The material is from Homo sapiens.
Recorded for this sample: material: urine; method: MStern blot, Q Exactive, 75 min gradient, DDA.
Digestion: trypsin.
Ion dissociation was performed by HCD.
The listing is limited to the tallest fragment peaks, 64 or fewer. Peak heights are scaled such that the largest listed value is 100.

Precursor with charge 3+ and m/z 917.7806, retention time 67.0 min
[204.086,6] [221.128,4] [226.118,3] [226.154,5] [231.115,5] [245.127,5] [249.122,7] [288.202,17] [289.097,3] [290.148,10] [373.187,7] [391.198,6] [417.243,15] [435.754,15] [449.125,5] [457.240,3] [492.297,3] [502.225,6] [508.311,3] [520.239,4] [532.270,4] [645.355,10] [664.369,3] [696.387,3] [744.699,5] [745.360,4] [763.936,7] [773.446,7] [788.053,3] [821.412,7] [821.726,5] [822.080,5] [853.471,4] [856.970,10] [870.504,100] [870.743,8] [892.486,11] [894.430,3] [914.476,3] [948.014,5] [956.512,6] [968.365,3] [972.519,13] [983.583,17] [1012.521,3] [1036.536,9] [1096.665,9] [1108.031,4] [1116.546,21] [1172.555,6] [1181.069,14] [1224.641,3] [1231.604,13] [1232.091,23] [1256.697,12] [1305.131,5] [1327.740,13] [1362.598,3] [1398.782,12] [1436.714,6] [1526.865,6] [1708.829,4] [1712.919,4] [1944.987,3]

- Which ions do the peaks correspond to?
  288.202: y2 +LR, 417.243: y3 +E, 532.270: y4 +D, 645.355: y5 +L, 773.446: y6 +K, 870.504: y7 +P, 435.754: y7 2+, 983.583: y8 +L, 492.297: y8 2+, 1096.665: y9 +L, 1256.697: y10 +C[Carbamidomethyl], 1327.740: y11 +A, 664.369: y11 2+, 1398.782: y12 +A, 1526.865: y13 +K, 763.936: y13 2+, 1712.919: y15 +AD, 856.970: y15 2+, 892.486: y16 2+ +A, 956.512: y17 2+ +Q, 1036.536: y18 2+ +C[Carbamidomethyl], 1116.546: y19 2+ +C[Carbamidomethyl], 1181.069: y20 2+ +E, 1231.604: y21 2+ +T, 1305.131: y22 2+ +F, 290.148: b3 +AAF, 391.198: b4 +T, 520.239: b5 +E, 968.365: b8 +C[Carbamidomethyl]C[Carbamidomethyl]Q, 853.471: y7-NH3, 948.014: y17-NH3 2+, 1108.031: y19-NH3 2+, 1172.555: y20-NH3 2+, 373.187: b4-H2O, 502.225: b5-H2O, 221.128: internal FT-CO, 226.154: internal PK, 249.122: internal FT, 289.097: internal C[Carbamidomethyl]Q, 449.125: internal C[Carbamidomethyl]C[Carbamidomethyl]Q, 696.387: internal PKLDEL

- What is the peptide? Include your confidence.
  AAFTEC[Carbamidomethyl]C[Carbamidomethyl]QAADKAAC[Carbamidomethyl]LLPKLDELR, 99%

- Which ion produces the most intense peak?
  m/z 870.504: y7, the last 7 residues (PKLDELR), charge 1+.

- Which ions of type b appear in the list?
  b3, b4, b5 and b8.